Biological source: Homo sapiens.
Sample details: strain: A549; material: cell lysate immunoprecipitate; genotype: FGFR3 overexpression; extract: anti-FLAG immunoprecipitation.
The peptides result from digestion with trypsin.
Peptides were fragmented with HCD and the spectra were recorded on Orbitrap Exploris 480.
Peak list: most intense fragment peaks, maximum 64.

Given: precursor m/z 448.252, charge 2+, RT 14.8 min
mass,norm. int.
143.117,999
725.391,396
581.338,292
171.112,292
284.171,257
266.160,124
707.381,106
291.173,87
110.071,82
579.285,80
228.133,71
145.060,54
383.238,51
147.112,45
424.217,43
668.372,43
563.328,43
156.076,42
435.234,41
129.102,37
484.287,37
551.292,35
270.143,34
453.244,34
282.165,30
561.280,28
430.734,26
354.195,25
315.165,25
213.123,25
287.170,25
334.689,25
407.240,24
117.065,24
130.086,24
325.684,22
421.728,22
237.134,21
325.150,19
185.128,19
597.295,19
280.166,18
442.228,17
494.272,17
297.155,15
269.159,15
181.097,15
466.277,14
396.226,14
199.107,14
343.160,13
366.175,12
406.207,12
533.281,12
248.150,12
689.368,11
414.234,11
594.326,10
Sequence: GLGSPTVHK 0.99
Modifications: none
Formula: C39H66N12O12
Cleavages seen: 7 of 8
Taxon: Homo sapiens
Observed mass: 894.489 Da
Matched peaks:
mz,ion
110.071,imm. H
117.065,internal GS-CO
129.102,y1-H2O
130.086,y1-NH3
143.117,a2
145.060,internal GS
147.112,y1
171.112,b2
181.097,internal PT-H2O
199.107,internal PT
228.133,b3
237.134,internal VH
266.160,y2-H2O
282.165,y5-H2O++
284.171,y2
287.170,a4
291.173,y5++
297.155,b4-H2O
315.165,b4
325.684,y6-H2O++
334.689,y6++
343.160,internal GSPT
354.195,y7-H2O++
383.238,y3
435.234,internal PTVH
466.277,y4-H2O
484.287,y4
563.328,y5-H2O
581.338,y5
594.326,b7-H2O
668.372,y6
707.381,y7-H2O
725.391,y7